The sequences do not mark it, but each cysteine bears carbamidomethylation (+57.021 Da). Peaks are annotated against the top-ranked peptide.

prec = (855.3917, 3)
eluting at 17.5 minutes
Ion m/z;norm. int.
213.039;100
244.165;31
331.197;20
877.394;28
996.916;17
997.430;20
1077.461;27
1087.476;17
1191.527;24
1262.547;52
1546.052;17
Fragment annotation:
m/z 244.17: y2+
m/z 331.20: y3+
m/z 877.39: y8+
m/z 1077.46: y10+
m/z 1191.53: y11+
m/z 1262.55: y12+
m/z 996.92: y19++
m/z 1087.48: b10+
Candidates:
- KVENTAAEEDSKANAENTESDSPK 0.90
Calculated mass: 2563.1522 Da
Error: +0.4 ppm
Explained intensity: 61%
Bonds covered: 8 of 23
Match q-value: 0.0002
From protein: 5'-AMP-activated protein kinase subunit beta-1 (DPMN_093875, A0A9D4L4X5)
Residues: 59-82
Measured neutral mass: 2563.153 Da

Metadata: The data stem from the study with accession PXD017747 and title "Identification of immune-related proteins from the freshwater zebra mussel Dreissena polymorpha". Material from Dreissena polymorpha was analysed. Digestion enzyme: trypsin. Instrument | Q Exactive HF.